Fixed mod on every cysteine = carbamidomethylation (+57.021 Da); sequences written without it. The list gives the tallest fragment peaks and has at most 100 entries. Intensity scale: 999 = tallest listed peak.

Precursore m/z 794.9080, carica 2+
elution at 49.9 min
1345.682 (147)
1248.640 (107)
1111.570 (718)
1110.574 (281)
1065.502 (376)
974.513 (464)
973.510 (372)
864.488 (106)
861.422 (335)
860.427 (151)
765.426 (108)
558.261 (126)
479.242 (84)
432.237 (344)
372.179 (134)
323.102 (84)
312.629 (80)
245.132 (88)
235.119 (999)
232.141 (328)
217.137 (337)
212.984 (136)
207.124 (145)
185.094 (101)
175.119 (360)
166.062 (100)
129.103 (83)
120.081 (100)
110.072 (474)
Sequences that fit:
  MLPHHIEALDAWR, probability 99%
Modified residues: none
Calculated mass: 1587.7980 Da
Mass error: +2.2 ppm
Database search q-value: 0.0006
Measured neutral mass: 1587.801 Da
Ions assigned: 110.072: imm H; 175.119: y1; 217.137: a2; 245.132: b2; 372.179: internal-PHH; 432.237: y3; 479.242: b4; 860.427: y7; 973.510: y8; 1110.574: y9

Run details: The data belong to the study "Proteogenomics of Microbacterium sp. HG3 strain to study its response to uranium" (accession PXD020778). Sample from Microbacterium sp. Experimental condition: strain: HG3. Digestion was done with trypsin. The measurements were made on Q Exactive HF.